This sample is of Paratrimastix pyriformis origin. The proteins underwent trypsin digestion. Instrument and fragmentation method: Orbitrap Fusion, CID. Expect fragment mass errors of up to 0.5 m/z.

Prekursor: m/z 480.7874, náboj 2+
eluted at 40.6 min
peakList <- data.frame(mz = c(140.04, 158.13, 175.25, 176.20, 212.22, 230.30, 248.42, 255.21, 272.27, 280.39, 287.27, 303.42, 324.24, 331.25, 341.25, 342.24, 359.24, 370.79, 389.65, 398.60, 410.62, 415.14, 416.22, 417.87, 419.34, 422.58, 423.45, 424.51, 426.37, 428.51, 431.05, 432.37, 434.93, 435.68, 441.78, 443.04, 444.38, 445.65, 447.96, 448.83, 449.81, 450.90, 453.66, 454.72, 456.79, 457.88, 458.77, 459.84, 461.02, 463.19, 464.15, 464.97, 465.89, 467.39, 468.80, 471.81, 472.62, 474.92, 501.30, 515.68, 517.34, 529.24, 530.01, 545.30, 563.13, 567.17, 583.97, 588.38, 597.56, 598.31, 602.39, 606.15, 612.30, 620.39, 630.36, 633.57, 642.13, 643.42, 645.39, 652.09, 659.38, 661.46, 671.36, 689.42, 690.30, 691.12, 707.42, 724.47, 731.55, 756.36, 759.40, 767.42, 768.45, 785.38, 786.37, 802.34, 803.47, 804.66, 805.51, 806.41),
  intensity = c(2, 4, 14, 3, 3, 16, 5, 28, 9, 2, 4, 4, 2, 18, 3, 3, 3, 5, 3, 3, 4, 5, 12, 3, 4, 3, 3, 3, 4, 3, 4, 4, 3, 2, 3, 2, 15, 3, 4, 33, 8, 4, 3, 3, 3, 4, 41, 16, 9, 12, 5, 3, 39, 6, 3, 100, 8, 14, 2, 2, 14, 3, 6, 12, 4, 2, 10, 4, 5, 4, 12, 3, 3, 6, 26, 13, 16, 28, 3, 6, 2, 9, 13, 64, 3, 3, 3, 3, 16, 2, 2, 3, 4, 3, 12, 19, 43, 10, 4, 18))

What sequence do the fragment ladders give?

Neutral mass 959.560 Da (precursor m/z 480.7874, 2+).

y-ion ladder, read starting at the C-terminus, from H2O plus a proton (19.018):
y1 175.25: +156.23 = R
y2 272.27: +97.02 = P
y3 359.24: +86.97 = S
y4 416.22: +56.98 = G
y6 630.36: +214.14 = a mass that would fit D + V, or L/I + T
MH+ minus the last y ion: 330.21 = T with the terminal +229.16

b ladder, starting at 1.007 for a proton, read from the N-terminus:
b1 331.25: +330.24 = T with the terminal +229.16
b2 444.38: +113.13 = L/I
b3 545.30: +100.92 = T
b4 602.39: +57.09 = G
b5 689.42: +87.03 = S
b6 786.37: +96.95 = P
From the last b ion to the whole peptide (MH+ - H2O): 156.19 = R

The peptide [TMT6plex]-TITGSPR is the match, with a theoretical mass of 959.560 Da. These steps cannot tell L from I.

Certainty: almost certain
What each peak is: y1 +R at 175.25, y2 +P at 272.27, y3 +S at 359.24, y4 +G at 416.22, y6 +IT at 630.36, b1 +[TMT6plex]-T at 331.25, b2 +I at 444.38, b3 +T at 545.30, b4 +G at 602.39, b5 +S at 689.42, b6 +P at 786.37, y2-NH3 at 255.21, b2-H2O at 426.37, b5-H2O at 671.36, b6-H2O at 768.45, y5 or a3 at 517.34, prec-H2O 2+ at 471.81, b5 M+1 at 690.30